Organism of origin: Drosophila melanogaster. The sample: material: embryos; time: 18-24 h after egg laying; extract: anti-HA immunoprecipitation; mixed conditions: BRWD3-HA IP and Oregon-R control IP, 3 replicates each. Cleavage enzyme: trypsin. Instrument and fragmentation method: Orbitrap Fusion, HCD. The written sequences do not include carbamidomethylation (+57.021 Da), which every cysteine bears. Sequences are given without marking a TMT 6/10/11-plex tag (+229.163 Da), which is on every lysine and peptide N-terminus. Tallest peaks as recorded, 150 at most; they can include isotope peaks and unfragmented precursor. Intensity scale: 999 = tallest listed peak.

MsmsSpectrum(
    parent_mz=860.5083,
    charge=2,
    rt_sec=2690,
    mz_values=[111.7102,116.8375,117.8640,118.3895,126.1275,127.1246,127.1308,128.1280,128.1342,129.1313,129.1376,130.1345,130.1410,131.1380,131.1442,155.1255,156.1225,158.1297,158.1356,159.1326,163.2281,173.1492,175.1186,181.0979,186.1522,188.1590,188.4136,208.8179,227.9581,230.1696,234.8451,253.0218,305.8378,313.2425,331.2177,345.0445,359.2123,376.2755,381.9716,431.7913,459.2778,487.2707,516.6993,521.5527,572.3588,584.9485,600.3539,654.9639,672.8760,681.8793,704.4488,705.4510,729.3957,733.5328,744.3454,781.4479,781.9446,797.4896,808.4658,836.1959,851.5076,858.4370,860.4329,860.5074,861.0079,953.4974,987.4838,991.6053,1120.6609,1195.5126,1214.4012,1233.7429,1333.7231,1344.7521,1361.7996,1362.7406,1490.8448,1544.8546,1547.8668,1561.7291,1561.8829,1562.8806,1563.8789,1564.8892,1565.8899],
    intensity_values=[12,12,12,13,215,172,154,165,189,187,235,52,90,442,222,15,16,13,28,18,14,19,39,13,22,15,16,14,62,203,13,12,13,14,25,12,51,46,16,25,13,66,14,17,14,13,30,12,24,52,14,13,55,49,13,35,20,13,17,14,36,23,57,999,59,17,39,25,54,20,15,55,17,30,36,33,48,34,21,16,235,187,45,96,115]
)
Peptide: EQLEEEKK - 99%
Calculated mass: 1719.0023 Da
Precursor mass error: -0.1 ppm
Intensity explained: 70%
Backbone bonds with an ion: 7 of 7
Residues the ladder does not order: none
Fragment assignments:
| m/z | ion |
|---|---|
| 126.13 | reporter |
| 127.12 | reporter |
| 127.13 | reporter |
| 128.13 | reporter |
| 128.13 | reporter |
| 129.13 | reporter |
| 129.14 | reporter |
| 130.13 | reporter |
| 130.14 | reporter |
| 131.14 | reporter |
| 131.14 | reporter |
| 230.17 | tag ion |
| 331.22 | a1 |
| 359.21 | b1 |
| 376.28 | y1 |
| 459.28 | a2 |
| 487.27 | b2 |
| 572.36 | a3 |
| 600.35 | b3 |
| 672.88 | b7(2+) |
| 729.40 | b4 |
| 733.53 | y2 |
| 851.51 | precursor-H2O(2+) |
| 858.44 | b5 |
| 860.51 | precursor(2+) |
| 861.01 | precursor(2+) isotope |
| 987.48 | b6 |
| 1120.66 | y5 |
| 1233.74 | y6 |
| 1344.75 | b7 |
| 1361.80 | y7 |